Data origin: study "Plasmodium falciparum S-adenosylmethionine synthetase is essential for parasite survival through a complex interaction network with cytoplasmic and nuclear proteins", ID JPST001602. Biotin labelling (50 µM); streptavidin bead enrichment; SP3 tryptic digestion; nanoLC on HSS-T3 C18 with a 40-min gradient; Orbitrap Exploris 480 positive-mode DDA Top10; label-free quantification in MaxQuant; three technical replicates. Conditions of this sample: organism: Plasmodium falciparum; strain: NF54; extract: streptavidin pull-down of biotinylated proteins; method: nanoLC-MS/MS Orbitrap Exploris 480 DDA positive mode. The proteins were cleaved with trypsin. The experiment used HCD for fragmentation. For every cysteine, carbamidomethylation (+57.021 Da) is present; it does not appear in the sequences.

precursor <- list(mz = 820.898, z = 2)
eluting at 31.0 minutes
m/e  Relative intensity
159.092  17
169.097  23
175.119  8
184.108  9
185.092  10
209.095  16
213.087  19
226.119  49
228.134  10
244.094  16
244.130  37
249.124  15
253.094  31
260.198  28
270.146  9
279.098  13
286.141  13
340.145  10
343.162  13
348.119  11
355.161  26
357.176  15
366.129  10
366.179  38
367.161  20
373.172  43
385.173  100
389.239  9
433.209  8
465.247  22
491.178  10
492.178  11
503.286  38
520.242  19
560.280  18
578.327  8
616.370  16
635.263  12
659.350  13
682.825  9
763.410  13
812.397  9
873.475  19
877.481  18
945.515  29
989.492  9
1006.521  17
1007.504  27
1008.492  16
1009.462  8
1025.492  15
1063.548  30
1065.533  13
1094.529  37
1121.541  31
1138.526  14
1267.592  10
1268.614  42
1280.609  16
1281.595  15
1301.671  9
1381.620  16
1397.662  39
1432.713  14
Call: DKEFDENFINEIK (0.99)
Mods: none
Elemental formula: C73H109N17O26
Order taken from the database: D1-K2, N7-F8, I12-K13
Peaks accounted for:
m/z 226.12: b2-H2O
m/z 244.13: b2
m/z 260.20: y2
m/z 355.16: b3-H2O
m/z 357.18: int. INE
m/z 373.17: b3
m/z 389.24: y3
m/z 503.29: y4
m/z 520.24: b4
m/z 616.37: y5
m/z 635.26: b5
m/z 877.48: y7
m/z 989.49: y8-NH3
m/z 1006.52: y8
m/z 1121.54: y9
m/z 1138.53: b9
m/z 1268.61: y10
m/z 1397.66: y11